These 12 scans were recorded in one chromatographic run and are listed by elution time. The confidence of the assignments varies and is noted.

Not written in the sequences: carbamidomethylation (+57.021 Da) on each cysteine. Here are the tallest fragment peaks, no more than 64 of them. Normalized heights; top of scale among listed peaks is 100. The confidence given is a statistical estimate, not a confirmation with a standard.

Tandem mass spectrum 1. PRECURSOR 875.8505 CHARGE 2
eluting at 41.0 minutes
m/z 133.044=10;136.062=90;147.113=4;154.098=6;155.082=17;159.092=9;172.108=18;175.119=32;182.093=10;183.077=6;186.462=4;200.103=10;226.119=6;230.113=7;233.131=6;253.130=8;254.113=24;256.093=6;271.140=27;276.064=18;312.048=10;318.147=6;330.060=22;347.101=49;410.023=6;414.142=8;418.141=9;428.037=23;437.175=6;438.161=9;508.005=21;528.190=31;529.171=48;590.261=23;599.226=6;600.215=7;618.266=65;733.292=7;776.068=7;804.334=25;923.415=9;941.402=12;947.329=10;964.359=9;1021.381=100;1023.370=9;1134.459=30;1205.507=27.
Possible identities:
* QAACDALGCADTY(ph)VR (99%)
Precursor error: +0.7 ppm | Bonds covered: 10 of 14
Fragment annotation: 133.044 (imm C(cam)), 172.108 (a2), 175.119 (y1), 182.093 (b2-H2O), 183.077 (b2-NH3), 200.103 (b2), 253.130 (b3-H2O), 254.113 (b3-NH3), 271.140 (b3), 276.064 (internal CD), 347.101 (internal ACD), 414.142 (b4-NH3), 418.141 (internal AACD), 528.190 (b5-H2O), 529.171 (b5-NH3), 599.226 (b6-H2O), 618.266 (y4), 733.292 (y5), 804.334 (y6), 947.329 (y7-NH3), 964.359 (y7), 1021.381 (y8), 1134.459 (y9), 1205.507 (y10)

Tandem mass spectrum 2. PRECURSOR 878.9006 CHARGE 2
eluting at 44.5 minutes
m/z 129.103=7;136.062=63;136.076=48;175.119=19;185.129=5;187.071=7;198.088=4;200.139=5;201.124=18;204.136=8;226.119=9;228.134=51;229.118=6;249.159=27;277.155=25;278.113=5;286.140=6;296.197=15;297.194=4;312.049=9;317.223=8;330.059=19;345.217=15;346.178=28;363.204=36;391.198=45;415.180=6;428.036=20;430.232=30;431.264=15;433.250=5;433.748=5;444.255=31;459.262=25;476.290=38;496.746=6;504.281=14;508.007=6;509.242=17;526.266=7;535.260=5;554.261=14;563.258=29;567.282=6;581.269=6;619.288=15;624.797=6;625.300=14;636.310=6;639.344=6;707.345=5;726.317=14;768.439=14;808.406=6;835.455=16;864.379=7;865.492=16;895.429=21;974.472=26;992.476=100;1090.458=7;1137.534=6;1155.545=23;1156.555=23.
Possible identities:
* GGIYLYPSTAS(ph)HPEGK (90%)
Precursor error: -0.2 ppm | Bonds covered: 7 of 15
Fragment annotation: 129.103 (y1-H2O), 136.076 (imm Y), 200.139 (a3), 204.136 (y2), 228.134 (b3), 286.140 (internal PST), 363.204 (a4), 391.198 (b4), 430.232 (y4), 476.290 (a5), 496.746 (y10-H3PO4++), 504.281 (b5), 567.282 (y5), 636.310 (y6-H3PO4), 707.345 (y7-H3PO4), 808.406 (y8-H3PO4), 895.429 (y9-H3PO4), 992.476 (y10-H3PO4), 1090.458 (y10), 1155.545 (y11-H3PO4), 1156.555 (y11-H3PO4 isotope)

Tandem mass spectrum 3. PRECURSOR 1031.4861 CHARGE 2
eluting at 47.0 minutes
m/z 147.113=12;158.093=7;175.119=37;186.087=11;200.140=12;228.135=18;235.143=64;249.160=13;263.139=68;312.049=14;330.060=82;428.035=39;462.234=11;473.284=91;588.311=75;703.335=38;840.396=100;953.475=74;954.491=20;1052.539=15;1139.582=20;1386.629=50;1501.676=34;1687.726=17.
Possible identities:
* VYLNADSCSVIHDDALNR (99%)
Precursor error: -0.4 ppm | Bonds covered: 9 of 17
Fragment annotation: 158.093 (y1-NH3), 175.119 (y1), 186.087 (internal NA), 200.140 (internal LN-CO), 228.135 (internal LN), 235.143 (a2), 263.139 (b2), 462.234 (internal YLNA), 473.284 (y4), 588.311 (y5), 703.335 (y6), 840.396 (y7), 953.475 (y8), 1139.582 (y10), 1501.676 (y13)

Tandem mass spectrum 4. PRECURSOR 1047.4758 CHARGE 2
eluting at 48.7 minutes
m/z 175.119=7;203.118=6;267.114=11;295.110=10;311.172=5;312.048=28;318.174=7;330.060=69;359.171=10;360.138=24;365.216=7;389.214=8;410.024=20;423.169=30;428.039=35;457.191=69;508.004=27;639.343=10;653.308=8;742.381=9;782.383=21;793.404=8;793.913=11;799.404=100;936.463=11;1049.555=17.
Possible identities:
* M(ox)FQLS(ph)VQDIHPGQQAGNK (90%)
Precursor error: -1.5 ppm | Bonds covered: 7 of 17
Fragment annotation: 267.114 (a2), 295.110 (b2), 318.174 (y3), 359.171 (b3-CH4SO), 389.214 (y4), 423.169 (b3), 782.383 (y8-NH3), 799.404 (y8), 936.463 (y9), 1049.555 (y10)

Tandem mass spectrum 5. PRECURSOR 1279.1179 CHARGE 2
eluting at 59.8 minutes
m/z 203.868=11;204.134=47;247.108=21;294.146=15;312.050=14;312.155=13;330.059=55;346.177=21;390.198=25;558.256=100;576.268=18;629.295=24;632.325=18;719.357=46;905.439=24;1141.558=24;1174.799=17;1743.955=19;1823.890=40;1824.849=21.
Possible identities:
* (pyro)-QTVYTASPESQQIHVWSLEADGK (90%)
Precursor error: +3.1 ppm | Bonds covered: 9 of 22
Fragment annotation: 204.134 (y2), 294.146 (b3-H2O), 312.155 (b3), 390.198 (y4), 558.256 (b5-H2O), 576.268 (b5), 629.295 (b6-H2O), 632.325 (y6), 719.357 (y7), 905.439 (y8), 1141.558 (y10), 1823.890 (y16)

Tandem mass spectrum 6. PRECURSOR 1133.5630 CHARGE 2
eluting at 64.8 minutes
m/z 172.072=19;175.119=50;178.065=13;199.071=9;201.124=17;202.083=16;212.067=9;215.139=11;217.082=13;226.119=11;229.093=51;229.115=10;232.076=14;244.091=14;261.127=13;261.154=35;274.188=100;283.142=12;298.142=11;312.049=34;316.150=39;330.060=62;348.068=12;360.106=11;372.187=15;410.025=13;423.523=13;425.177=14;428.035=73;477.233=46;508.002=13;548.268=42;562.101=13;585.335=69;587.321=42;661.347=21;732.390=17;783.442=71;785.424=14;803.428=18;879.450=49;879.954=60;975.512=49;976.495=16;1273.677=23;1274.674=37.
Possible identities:
* NGGVNSGFM(ox)IAQVTAAALASENK (90%)
Precursor error: +2.4 ppm | Bonds covered: 10 of 22
Fragment annotation: 172.072 (b2), 212.067 (b3-NH3), 229.093 (b3), 261.154 (y2), 372.187 (y3-H2O), 425.177 (b5-NH3), 477.233 (y4), 548.268 (y5), 661.347 (y6), 732.390 (y7), 785.424 (y8-H2O), 803.428 (y8), 975.512 (y10), 1273.677 (y13)

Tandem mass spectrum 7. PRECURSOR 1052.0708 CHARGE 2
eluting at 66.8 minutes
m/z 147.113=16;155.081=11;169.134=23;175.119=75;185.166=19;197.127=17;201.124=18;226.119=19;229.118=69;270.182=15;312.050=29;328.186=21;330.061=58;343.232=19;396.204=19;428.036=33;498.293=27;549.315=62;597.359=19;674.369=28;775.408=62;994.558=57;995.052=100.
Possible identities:
* DLVLGVVSQNFRPEFINR (90%)
Precursor error: -0.1 ppm | Bonds covered: 8 of 17
Fragment annotation: 175.119 (y1), 201.124 (a2), 229.118 (b2), 270.182 (internal VLG), 328.186 (b3), 498.293 (b5), 549.315 (y4), 597.359 (b6), 775.408 (y6), 994.558 (y17++), 995.052 (y17++ isotope)

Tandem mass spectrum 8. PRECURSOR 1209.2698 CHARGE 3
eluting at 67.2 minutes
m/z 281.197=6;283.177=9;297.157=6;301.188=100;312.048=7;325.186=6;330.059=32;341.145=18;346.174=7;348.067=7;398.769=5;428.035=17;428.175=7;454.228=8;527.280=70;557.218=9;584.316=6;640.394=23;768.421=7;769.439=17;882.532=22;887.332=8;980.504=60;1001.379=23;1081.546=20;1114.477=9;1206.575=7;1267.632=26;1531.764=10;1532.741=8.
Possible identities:
* GKIELVEIPTNDETNDNIVTYWTPDQLPEPGK (90%)
Precursor error: +1.1 ppm | Bonds covered: 10 of 31
Fragment annotation: 281.197 (b3-H2O), 283.177 (y3-H2O), 301.188 (y3), 341.145 (internal PDQ), 428.175 (internal PTND), 454.228 (internal PDQL), 527.280 (y5), 557.218 (internal PTNDE), 640.394 (b6), 768.421 (y7), 769.439 (b7), 882.532 (b8), 980.504 (y9), 1081.546 (y10), 1267.632 (y11), 1531.764 (y13)

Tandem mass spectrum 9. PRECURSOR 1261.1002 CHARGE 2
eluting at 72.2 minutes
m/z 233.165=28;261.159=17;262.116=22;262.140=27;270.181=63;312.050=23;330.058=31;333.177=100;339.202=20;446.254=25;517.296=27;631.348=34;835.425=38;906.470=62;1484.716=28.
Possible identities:
* GVLFNSGEFSGLDYEAGFNAIADK (90%)
Precursor error: +2.0 ppm | Bonds covered: 8 of 23
Fragment annotation: 233.165 (internal LF-CO), 261.159 (internal LF), 262.140 (y2), 270.181 (b3), 333.177 (y3), 446.254 (y4), 517.296 (y5), 631.348 (y6), 835.425 (y8), 906.470 (y9)

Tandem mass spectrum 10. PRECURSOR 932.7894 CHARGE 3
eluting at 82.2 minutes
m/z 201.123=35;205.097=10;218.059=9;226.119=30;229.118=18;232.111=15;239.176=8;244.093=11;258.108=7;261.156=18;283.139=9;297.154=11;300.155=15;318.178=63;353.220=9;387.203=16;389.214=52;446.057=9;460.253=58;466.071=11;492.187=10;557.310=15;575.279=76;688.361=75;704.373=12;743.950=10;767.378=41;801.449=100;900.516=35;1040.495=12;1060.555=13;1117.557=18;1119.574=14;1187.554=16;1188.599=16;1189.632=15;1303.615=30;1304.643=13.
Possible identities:
* GLFGSIFGGNDSIDLDAGCVLLDAAGNK (90%)
Precursor error: +1.0 ppm | Bonds covered: 12 of 27
Fragment annotation: 201.123 (internal SI), 205.097 (internal FG), 218.059 (internal GC), 229.118 (internal ID), 244.093 (internal DAG), 258.108 (internal DAA), 261.156 (y2), 300.155 (internal LDA), 318.178 (b3), 389.214 (y4), 460.253 (y5), 557.310 (b6-H2O), 575.279 (y6), 688.361 (y7), 704.373 (b7-H2O), 801.449 (y8), 900.516 (y9), 1060.555 (y10), 1117.557 (y11), 1188.599 (y12), 1303.615 (y13), 1304.643 (y26-H2O++)

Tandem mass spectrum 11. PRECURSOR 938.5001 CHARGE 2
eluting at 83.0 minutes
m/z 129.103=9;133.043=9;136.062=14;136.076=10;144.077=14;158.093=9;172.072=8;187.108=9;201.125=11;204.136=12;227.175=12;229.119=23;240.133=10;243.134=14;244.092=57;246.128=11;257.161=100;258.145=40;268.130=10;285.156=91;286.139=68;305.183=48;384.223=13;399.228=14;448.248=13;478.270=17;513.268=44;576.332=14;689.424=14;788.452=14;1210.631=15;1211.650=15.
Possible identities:
* DGIIMCLLAAEITAVTGK (90%)
Precursor error: +0.6 ppm | Bonds covered: 6 of 17
Fragment annotation: 129.103 (y1-H2O), 133.043 (imm C(cam)), 187.108 (y2-NH3), 204.136 (y2), 258.145 (a3), 268.130 (b3-H2O), 286.139 (b3), 305.183 (y3), 399.228 (b4), 576.332 (y6), 689.424 (y7)

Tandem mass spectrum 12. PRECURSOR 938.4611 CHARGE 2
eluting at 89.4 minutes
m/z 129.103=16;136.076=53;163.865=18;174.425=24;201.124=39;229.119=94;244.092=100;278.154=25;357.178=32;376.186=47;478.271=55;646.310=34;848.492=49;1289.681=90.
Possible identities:
* IDFIDS(ph)SGLGTLVSLMK (55%)
* IDFIDSS(ph)GLGTLVSLMK (35%)
Positional isomers that this scan does not fully resolve.
Fragment annotation (best match): 129.103 (y1-H2O), 201.124 (a2), 229.119 (b2), 278.154 (y2), 376.186 (b3), 478.271 (y4), 848.492 (y8), 1289.681 (y13-H3PO4)

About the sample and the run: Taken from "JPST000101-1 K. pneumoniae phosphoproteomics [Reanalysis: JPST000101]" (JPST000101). The material is from Klebsiella pneumoniae. The sample was digested using trypsin. Instrument: TripleTOF 5600.